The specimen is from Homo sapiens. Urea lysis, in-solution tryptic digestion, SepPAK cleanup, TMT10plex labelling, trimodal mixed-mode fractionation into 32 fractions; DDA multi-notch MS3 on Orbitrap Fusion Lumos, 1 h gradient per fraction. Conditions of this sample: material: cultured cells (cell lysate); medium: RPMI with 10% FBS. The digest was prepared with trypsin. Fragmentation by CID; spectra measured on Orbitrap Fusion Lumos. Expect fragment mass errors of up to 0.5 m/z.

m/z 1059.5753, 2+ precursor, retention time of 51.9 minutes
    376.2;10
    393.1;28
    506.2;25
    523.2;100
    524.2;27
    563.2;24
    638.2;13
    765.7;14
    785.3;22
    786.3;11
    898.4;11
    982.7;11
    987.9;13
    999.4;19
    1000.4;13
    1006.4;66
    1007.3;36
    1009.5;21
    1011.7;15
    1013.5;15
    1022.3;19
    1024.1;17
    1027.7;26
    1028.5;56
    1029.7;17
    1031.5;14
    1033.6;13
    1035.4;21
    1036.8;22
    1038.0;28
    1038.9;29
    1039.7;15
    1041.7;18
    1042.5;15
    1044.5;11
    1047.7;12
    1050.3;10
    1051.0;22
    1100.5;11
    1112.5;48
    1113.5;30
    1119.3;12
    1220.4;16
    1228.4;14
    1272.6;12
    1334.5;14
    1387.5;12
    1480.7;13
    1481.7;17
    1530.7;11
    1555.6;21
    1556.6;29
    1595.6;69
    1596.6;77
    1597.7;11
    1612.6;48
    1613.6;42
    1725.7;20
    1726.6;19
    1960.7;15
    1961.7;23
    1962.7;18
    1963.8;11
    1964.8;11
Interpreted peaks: 376.2: y1, 523.2: y2, 638.2: y3, 785.3: y4, 898.4: y5, 999.4: y6, 1112.5: y7, 1387.5: y9, 1555.6: y11, 1612.6: y12, 393.1: b1, 506.2: b2, 563.2: b3, 1006.4: b7, 1119.3: b8, 1220.4: b9, 1480.7: b11, 1595.6: b12, 1725.7: y13 or b13-NH3, 1050.3: p-H2O²⁺, 524.2: y2 iso1, 786.3: y4 iso1, 1000.4: y6 iso1, 1007.3: b7 iso1, 1113.5: y7 iso1, 1596.6: b12 iso1, 1613.6: y12 iso1
Rank 1: (+229.16)-YLGPAC(+57.02)DLTLFDFK(+229.16)
Est. probability: 99%
PTMs: a TMT 6/10/11-plex tag on the N-terminus, carbamidomethylation on C6 and a TMT 6/10/11-plex tag on K14 | Formula: C94[13C]8H154N18[15N]2O26S | Bond coverage: 11 of 13 | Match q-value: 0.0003 | Precursor neutral mass: 2117.136 Da | Order not shown by the fragments: P4-A5, C6-D7